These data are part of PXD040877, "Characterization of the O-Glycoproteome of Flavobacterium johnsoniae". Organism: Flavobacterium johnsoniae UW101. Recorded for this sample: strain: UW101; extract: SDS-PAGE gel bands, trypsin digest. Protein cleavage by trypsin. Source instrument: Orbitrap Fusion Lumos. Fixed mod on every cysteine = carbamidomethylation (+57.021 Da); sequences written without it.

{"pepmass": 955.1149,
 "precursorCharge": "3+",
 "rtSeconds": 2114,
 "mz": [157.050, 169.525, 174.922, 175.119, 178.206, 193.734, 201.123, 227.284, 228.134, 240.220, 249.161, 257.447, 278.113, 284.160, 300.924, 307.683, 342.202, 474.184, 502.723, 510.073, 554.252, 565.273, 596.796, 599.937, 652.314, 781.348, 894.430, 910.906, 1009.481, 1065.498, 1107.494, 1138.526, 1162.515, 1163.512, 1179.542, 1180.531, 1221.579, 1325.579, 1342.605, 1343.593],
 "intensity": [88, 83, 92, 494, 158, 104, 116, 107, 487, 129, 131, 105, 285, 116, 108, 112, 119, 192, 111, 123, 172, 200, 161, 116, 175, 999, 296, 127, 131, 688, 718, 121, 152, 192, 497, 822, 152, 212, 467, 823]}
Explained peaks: 175.12 = y1+ +R | 565.27 = y4+ +TAW[Dioxidation] | 781.35 = y6+ +SE | 894.43 = y7+ +I | 1065.50 = y9+ +GN | 1179.54 = y10+ +N | 1342.61 = y11+ +Y | 228.13 = b2+ +IN | 1107.49 = b10+ | 554.25 = b10++ | 1162.52 = y10-NH3+ | 1325.58 = y11-NH3+ | 652.31 = b12-H2O++ | 201.12 = SL internal | 278.11 = NY internal | 474.18 = PSSSD internal | 1163.51 = y10-NH3+ 13C
ID: INYDKPSSSDITSLYNGNISETAW[Dioxidation]R
Estimated probability: 0.40
Alternatives: n/a
Neutral mass: 2862.323 Da